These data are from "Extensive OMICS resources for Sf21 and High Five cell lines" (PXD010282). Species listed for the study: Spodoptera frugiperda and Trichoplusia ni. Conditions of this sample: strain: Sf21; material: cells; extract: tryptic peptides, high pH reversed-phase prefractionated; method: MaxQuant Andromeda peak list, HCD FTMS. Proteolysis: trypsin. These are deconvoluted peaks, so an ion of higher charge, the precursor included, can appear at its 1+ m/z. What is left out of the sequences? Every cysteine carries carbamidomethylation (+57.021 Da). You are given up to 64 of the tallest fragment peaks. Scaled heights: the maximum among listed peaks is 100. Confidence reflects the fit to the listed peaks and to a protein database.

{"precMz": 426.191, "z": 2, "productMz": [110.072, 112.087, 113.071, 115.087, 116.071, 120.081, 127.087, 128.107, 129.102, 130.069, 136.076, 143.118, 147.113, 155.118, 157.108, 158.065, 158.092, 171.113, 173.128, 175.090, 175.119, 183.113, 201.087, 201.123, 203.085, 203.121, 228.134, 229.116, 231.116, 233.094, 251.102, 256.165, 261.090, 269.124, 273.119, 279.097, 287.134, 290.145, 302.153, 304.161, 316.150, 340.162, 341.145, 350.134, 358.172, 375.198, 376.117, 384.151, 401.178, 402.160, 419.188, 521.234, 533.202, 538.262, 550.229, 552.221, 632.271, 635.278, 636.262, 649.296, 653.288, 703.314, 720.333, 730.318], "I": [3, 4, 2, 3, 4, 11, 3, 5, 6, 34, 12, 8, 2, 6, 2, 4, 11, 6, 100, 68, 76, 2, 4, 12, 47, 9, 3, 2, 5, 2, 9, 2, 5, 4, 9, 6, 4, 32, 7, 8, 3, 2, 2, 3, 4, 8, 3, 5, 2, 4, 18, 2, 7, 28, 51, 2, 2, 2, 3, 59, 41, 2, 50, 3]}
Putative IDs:
  MAVMEDR (prob. 99%)
Matched intensity: 58%
Backbone bonds with an ion: 6 of 6
Peptide ends: one end was not made by the enzyme
Order taken from the database: none
Annotated peaks: [(112.087, "R-NH3 immonium"), (143.118, "internal-AV-CO"), (157.108, "y1-H2O"), (158.092, "y1-NH3"), (171.113, "internal-AV"), (175.090, "a2"), (175.119, "y1"), (203.085, "b2"), (203.121, "internal-VM-CO"), (231.116, "internal-VM"), (233.094, "internal-ME-CO"), (261.090, "internal-ME"), (273.119, "y2-NH3"), (290.145, "y2"), (302.153, "b3"), (316.150, "y5-H2O(2+)"), (376.117, "internal-MED"), (401.178, "y3-H2O"), (402.160, "y3-NH3"), (419.188, "y3"), (533.202, "y4-NH3"), (550.229, "y4"), (632.271, "y5-NH3"), (649.296, "y5"), (703.314, "y6-NH3"), (720.333, "y6")]